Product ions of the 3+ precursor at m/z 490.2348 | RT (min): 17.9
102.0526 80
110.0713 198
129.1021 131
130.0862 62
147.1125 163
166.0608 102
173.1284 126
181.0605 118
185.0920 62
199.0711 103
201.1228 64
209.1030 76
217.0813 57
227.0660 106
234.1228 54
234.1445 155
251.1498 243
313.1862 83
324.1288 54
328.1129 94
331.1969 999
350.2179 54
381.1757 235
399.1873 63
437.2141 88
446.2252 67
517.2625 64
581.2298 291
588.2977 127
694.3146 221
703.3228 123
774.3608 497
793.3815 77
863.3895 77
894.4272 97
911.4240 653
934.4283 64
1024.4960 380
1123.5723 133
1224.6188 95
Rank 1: EDTVIHADAADPSK, probability 99%
Mods: none
Elemental formula: C61H97N17O25
Mass error: -1.1 ppm
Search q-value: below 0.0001
From protein: Uncharacterized protein (SMACR_09294, A0A8S9A126)
Position in protein: 41-54
Organism: Sordaria macrospora
Precursor neutral mass: 1467.683 Da
Interpreted peaks: [(110.0713, "imm. H"), (129.1021, "y1-H2O"), (130.0862, "y1-NH3"), (147.1125, "y1"), (173.1284, "int TV-CO"), (185.0920, "int PS"), (201.1228, "int TV"), (209.1030, "int HA"), (217.0813, "a2"), (227.0660, "b2-H2O"), (234.1445, "y2"), (251.1498, "int IH"), (313.1862, "y3-H2O"), (324.1288, "int HAD"), (328.1129, "b3-H2O"), (331.1969, "y3"), (350.2179, "int VIH"), (437.2141, "int IHAD"), (446.2252, "y4"), (517.2625, "y5"), (588.2977, "y6"), (703.3228, "y7"), (774.3608, "y8"), (863.3895, "b8-H2O"), (911.4240, "y9"), (934.4283, "b9-H2O"), (1024.4960, "y10"), (1123.5723, "y11"), (1224.6188, "y12")]

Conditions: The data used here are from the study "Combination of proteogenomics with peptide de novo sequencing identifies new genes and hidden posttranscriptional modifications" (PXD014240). Species: Sordaria macrospora. Sample conditions: strain: R19027 (wild type); genotype: wild type; genome: PRJNA391581; material: mycelium; time: 7 days; medium: BMM liquid medium; method: trypsin digestion, pH 8. The digest was prepared with trypsin.